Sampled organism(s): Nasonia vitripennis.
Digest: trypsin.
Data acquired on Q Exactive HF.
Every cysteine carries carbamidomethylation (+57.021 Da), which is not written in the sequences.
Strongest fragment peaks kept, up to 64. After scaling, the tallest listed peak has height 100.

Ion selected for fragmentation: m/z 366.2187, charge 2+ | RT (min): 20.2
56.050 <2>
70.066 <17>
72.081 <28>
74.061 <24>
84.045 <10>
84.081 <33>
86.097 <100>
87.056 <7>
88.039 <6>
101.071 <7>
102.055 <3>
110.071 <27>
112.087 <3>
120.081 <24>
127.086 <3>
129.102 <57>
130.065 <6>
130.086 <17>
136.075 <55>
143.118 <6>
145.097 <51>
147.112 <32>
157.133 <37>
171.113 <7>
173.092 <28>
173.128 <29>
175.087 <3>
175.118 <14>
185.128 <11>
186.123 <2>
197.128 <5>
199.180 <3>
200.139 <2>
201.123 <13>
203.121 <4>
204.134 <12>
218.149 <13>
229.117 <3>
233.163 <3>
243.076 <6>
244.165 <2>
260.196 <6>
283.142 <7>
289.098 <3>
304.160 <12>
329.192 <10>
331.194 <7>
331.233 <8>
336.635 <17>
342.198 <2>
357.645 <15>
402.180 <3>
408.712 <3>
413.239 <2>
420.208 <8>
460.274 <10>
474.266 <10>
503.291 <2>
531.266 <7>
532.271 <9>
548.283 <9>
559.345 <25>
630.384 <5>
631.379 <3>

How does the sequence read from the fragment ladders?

The neutral mass is 730.423 Da for the 2+ precursor at m/z 366.2187.

Starting from water plus a proton (19.018), the y series reads from the C-terminus:
y1 147.112: +128.094 = K
y2 218.149: +71.037 = A
y3 331.233: +113.084 = L/I
y4 460.274: +129.041 = E
y5 559.345: +99.071 = V
y6 630.384: +71.039 = A
The gap from the last y ion to the whole peptide (MH+) is 101.05, which corresponds to T

Peptide matched to the spectrum: TAVELAK, computed mass 730.423 Da. The steps do not tell L from I, so the letters chosen there are not shown by the ladders.

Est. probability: 99%
Peak assignments:
* 72.081 = immonium V
* 74.061 = a1
* 84.045 = immonium E-H2O
* 84.081 = immonium K-NH3
* 86.097 = immonium L/I
* 102.055 = immonium E
* 129.102 = y1-H2O
* 130.086 = y1-NH3
* 145.097 = a2
* 147.112 = y1
* 173.092 = b2
* 200.139 = y2-H2O
* 201.123 = y2-NH3
* 218.149 = y2
* 244.165 = a3
* 331.233 = y3
* 413.239 = int AVEL
* 460.274 = y4
* 559.345 = y5
* 630.384 = y6